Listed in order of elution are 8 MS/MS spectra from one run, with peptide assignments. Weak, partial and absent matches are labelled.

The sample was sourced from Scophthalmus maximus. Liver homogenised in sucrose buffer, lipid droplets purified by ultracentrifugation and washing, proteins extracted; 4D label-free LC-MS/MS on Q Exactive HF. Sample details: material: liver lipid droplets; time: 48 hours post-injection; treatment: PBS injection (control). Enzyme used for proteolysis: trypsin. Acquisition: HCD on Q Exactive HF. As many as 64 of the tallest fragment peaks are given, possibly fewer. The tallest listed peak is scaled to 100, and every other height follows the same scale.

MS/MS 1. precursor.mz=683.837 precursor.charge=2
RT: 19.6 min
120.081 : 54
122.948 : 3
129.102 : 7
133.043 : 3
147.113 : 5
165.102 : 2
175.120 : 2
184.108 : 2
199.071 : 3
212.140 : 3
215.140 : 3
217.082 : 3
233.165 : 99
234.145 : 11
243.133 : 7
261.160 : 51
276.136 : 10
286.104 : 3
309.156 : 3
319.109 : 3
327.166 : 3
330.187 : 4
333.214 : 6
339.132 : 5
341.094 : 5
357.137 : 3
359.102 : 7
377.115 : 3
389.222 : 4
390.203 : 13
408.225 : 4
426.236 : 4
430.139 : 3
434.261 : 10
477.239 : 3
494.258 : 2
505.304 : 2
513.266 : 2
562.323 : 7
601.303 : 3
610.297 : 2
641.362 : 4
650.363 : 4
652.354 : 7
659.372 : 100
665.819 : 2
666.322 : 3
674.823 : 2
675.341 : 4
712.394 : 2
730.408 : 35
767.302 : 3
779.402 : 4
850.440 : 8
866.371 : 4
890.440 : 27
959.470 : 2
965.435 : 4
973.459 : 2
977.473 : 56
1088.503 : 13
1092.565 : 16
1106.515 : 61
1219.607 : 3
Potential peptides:
1) FLESC[Carbamidomethyl]APGATVSK, firm
Theoretical neutral mass: 1365.6599 Da
Intensity explained: 84%
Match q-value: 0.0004
Precursor neutral mass: 1365.659 Da
Peptide ends: one end was not made by the enzyme
Stretches of unproven order: none
Ions assigned:
120.08	immonium F
129.10	y1-H2O
133.04	immonium C(cam)
147.11	y1
199.07	int ES-H2O
215.14	int LE-CO
217.08	int ES
233.17	a2
234.15	y2
243.13	int LE
261.16	b2
319.11	int SC[Carbamidomethyl]A
327.17	int PGAT
330.19	y7++
333.21	y3
359.10	int ESC[Carbamidomethyl]-H2O
377.12	int ESC[Carbamidomethyl]
390.20	b3
426.24	int PGATV
434.26	y4
477.24	b4
505.30	y5
513.27	int PGATVS
562.32	y6
601.30	y12-H2O++
641.36	y7-H2O
659.37	y7
712.39	y8-H2O
730.41	y8
890.44	y9
959.47	y10-H2O
977.47	y10
1088.50	y11-H2O
1106.52	y11
1219.61	y12

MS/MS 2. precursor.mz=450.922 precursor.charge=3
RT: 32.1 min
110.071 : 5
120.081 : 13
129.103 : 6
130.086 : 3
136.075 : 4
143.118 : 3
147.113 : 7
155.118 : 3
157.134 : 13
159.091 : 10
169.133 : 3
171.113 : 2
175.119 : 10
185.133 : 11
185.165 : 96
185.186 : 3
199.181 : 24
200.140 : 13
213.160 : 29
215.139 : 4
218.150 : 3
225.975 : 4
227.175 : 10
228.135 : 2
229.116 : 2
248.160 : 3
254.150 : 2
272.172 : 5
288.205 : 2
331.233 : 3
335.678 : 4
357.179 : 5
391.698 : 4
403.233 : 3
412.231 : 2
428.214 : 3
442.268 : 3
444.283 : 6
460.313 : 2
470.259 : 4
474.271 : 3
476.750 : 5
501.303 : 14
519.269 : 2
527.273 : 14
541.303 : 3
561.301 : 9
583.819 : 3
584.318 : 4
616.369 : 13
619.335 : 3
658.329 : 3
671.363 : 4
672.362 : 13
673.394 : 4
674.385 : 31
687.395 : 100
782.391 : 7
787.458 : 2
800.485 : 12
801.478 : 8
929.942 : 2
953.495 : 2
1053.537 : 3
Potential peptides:
1) IAITGLANH[Carbamidomethyl]LDR, speculative
Precursor neutral mass: 1349.744 Da
Ions assigned:
110.07	immonium H
157.13	a2
175.12	y1
391.70	y6++
403.23	y3
476.75	y8++
527.27	y9++
583.82	y10++
619.34	y11++
782.39	y6
1053.54	y9

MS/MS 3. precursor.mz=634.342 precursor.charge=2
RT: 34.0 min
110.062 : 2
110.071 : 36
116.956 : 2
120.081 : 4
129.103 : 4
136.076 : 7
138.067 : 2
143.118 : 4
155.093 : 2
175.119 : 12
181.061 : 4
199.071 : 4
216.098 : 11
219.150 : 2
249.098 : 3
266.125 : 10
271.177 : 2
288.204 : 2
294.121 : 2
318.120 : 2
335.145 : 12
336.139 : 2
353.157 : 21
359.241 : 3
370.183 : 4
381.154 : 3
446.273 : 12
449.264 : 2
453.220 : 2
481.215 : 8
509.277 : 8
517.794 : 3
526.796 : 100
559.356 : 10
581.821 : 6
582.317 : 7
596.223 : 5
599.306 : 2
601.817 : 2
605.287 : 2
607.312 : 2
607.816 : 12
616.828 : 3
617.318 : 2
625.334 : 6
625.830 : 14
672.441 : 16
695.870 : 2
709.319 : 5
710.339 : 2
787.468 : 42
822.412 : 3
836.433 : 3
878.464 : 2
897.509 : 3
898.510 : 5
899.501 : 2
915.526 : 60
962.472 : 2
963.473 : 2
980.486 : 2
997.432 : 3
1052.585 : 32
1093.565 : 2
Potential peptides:
1) SQHQDLLSAIR, firm
Theoretical neutral mass: 1266.6680 Da
Intensity explained: 81%
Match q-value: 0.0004
Precursor neutral mass: 1266.669 Da
Peptide ends: one end was not made by the enzyme
Stretches of unproven order: S1-Q2
Ions assigned:
110.07	immonium H
175.12	y1
199.07	b2-NH3
216.10	b2
266.13	int QH
271.18	y2-NH3
288.20	y2
335.15	b3-H2O
353.16	b3
359.24	y3
381.15	int HQD
446.27	y4
449.26	y8-H2O++
453.22	a4
481.22	b4
517.79	y9-H2O++
526.80	y9++
559.36	y5
581.82	y10-H2O++
582.32	y10-NH3++
625.33	prec-H2O++
625.83	prec-NH3++
672.44	y6
787.47	y7
822.41	b7
897.51	y8-H2O
915.53	y8
962.47	b9-H2O
963.47	b9-H2O iso1
980.49	b9
1052.59	y9
1093.57	b10

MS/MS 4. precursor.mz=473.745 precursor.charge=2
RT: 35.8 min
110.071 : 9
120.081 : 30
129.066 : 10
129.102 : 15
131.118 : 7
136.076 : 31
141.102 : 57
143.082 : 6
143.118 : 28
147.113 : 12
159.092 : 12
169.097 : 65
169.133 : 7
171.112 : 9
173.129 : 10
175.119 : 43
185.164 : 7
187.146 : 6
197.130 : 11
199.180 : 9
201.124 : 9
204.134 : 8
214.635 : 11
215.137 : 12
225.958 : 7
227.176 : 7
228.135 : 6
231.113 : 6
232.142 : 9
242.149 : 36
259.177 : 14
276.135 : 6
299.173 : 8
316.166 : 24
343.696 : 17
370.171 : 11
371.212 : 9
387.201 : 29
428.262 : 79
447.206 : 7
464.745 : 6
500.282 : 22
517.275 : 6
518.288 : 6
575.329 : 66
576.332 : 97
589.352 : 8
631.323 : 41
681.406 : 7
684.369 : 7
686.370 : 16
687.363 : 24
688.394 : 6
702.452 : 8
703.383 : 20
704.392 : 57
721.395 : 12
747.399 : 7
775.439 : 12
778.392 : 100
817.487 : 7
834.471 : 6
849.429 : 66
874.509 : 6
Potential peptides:
1) PAFMLPDR, firm
Theoretical neutral mass: 945.4742 Da
Intensity explained: 38%
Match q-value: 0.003
Precursor neutral mass: 945.475 Da
Stretches of unproven order: P6-D7
Ions assigned:
120.08	immonium F
141.10	a2
169.10	b2
175.12	y1
316.17	b3
370.17	y3-NH3
387.20	y3
447.21	b4
500.28	y4
631.32	y5
778.39	y6
849.43	y7

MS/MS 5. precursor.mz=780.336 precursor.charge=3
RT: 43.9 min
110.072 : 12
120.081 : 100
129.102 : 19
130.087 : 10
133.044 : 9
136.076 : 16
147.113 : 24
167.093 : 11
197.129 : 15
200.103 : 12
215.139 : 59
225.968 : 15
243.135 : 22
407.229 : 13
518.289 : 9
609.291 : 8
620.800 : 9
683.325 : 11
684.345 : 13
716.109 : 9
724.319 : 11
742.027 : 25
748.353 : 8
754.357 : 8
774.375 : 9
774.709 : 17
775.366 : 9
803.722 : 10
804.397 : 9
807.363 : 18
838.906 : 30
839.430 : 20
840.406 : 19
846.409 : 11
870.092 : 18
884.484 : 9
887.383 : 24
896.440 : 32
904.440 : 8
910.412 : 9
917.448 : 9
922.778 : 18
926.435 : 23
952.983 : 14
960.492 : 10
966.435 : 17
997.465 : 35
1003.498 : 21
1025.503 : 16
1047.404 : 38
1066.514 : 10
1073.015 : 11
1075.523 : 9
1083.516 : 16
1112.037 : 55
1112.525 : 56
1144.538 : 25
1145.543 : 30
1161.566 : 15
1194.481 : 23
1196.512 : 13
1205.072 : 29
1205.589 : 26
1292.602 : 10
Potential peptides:
1) DRPQSVGGEAFFC[Carbamidomethyl]YDDSPYK with an M+1 precursor, tentative
2) DRPQ[Deamidated]SVGGEAFFC[Carbamidomethyl]YDDSPYK, speculative
The 1 Da shift has two readings: isotope or deamidation.
Precursor neutral mass: 2337.986 Da (M+1 peak)
Ions assigned (best match):
120.08	immonium F
129.10	y1-H2O
130.09	y1-NH3
133.04	immonium C(cam)
136.08	immonium Y
147.11	y1
407.23	y3
609.29	y5
724.32	y6
887.38	y7
926.44	b9
997.47	b10
1047.40	y8
1144.54	b11
1145.54	b11 iso1
1194.48	y9

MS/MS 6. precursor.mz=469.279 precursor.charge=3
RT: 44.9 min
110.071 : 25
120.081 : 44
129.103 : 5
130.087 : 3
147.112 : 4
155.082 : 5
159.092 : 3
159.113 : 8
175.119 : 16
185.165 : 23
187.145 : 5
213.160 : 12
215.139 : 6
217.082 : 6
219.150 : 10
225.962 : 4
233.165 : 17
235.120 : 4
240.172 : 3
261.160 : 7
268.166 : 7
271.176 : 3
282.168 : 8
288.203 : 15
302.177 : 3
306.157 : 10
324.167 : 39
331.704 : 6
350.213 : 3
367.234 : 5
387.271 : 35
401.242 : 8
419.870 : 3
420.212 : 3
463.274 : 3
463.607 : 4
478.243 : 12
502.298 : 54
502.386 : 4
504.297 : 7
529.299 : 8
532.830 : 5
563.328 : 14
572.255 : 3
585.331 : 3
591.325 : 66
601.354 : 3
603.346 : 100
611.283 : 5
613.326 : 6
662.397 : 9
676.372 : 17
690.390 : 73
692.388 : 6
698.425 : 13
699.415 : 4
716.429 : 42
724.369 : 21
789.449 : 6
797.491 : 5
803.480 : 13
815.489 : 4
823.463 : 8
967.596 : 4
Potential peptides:
1) [Carbamidomethyl]-VHLPSVISILDR, tentative
2) VH[Carbamidomethyl]LPSVISILDR, speculative
These differ only in where the modification sits.
Precursor neutral mass: 1404.815 Da
Ions assigned (best match):
110.07	immonium H
129.10	a1
175.12	y1
185.17	int VI-CO
213.16	int VI
302.18	y5++
463.27	prec-H2O+++
463.61	prec-NH3+++
502.30	b9++
504.30	b4
563.33	a5
585.33	y5-H2O
591.33	b5
603.35	y5
662.40	a6
690.39	b6
698.43	y6-H2O
699.42	y6-NH3
716.43	y6
797.49	y7-H2O
803.48	b7
815.49	y7

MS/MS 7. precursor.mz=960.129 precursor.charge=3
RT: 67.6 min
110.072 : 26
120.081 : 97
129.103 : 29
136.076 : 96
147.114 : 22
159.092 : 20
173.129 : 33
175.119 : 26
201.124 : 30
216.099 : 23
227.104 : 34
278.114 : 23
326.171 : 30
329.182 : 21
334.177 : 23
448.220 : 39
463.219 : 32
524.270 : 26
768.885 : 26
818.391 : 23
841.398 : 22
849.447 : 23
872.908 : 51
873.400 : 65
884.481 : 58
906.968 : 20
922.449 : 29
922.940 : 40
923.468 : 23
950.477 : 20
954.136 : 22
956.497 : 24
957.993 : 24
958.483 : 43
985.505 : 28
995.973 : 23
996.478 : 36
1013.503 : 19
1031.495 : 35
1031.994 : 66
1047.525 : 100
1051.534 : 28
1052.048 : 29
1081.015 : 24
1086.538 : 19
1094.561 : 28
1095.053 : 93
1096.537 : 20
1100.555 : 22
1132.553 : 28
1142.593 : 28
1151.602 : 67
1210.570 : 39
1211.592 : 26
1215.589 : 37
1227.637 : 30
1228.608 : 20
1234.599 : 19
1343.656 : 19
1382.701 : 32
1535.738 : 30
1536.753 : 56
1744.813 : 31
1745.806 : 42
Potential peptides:
1) TVEELMN[Deamidated]PDAQLPEVYPNAADLYQR with an M+1 precursor, speculative
2) TVEELMNPDAQLPEVYPNAADLYQR with an M+2 precursor, speculative
3) TVEELMNPDAQ[Deamidated]LPEVYPNAADLYQR with an M+1 precursor, speculative
The 1 Da shift has two readings: isotope or deamidation.
Precursor neutral mass: 2877.365 Da (M+1 peak)
Ions assigned (best match):
136.08	immonium Y
173.13	a2
175.12	y1
201.12	b2
524.27	y9++
950.48	y8
1047.53	y9
1210.57	y10
1535.74	y13
1536.75	y13 iso1

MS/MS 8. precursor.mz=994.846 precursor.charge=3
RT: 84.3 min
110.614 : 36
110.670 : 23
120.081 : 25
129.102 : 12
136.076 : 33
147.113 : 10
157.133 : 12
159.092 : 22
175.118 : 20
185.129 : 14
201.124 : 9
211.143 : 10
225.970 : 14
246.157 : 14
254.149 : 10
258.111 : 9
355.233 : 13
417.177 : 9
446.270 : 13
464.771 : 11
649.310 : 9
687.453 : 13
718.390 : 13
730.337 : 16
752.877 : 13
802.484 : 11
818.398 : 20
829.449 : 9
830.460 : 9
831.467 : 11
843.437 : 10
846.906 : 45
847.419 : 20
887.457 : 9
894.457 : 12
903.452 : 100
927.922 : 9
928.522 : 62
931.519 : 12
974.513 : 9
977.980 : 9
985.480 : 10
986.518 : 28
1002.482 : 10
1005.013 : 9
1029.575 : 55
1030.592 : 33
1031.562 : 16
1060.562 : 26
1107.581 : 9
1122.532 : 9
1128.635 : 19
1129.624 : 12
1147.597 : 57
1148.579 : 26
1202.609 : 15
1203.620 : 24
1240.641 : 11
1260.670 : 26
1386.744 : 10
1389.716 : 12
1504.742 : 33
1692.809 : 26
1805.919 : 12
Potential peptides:
1) GTLWM[Oxidation]SEEHPLSLVEQVTPIIDLMAR with an M+1 precursor, fair
2) GTLWM[Oxidation]SEEHPLSLVEQ[Deamidated]VTPIIDLMAR, speculative
The 1 Da shift has two readings: isotope or deamidation.
Precursor neutral mass: 2981.516 Da (M+1 peak)
Ions assigned (best match):
159.09	immonium W
175.12	y1
246.16	y2
254.15	b3-H2O
464.77	y8++
649.31	b11++
718.39	y6
831.47	y7
928.52	y8
1029.58	y9
1128.64	y10